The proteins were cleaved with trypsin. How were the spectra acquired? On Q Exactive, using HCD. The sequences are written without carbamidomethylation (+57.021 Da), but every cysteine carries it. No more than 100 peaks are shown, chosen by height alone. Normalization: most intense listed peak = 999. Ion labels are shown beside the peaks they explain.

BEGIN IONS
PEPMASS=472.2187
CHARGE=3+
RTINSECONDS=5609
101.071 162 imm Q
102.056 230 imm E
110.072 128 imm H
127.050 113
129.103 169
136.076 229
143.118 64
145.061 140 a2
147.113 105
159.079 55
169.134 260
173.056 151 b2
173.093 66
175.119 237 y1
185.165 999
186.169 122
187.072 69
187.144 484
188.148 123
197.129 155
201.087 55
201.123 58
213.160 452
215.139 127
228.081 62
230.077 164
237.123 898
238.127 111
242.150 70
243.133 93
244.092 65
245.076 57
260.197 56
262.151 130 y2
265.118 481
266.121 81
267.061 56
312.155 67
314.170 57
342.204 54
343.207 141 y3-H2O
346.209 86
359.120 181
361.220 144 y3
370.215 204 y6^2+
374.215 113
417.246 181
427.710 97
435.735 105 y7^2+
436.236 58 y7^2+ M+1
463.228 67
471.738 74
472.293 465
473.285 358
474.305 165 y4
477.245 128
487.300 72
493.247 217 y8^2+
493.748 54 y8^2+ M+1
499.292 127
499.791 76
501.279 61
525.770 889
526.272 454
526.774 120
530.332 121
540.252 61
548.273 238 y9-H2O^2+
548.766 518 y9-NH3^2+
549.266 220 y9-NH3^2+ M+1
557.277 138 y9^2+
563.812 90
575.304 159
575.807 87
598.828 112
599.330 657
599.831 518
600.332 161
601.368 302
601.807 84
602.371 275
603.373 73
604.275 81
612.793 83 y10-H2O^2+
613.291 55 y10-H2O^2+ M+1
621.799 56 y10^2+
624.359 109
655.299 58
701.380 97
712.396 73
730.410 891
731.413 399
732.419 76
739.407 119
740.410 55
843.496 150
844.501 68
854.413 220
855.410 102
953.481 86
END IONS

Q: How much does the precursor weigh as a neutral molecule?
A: Neutral mass: 1413.634 Da; formula: (m/z − 1.00728) × 3.

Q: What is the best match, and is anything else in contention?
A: DGEQDMHQLVSR
Probability: 0.99
Lower-ranked matches: n/a
Probable co-eluting peptide: TYVPVDDHIAQR/3 at m/z 471.91, with 265.118 b2, 374.215 y3, 487.300 y4, 624.359 y5, 854.413 y7, 953.481 y8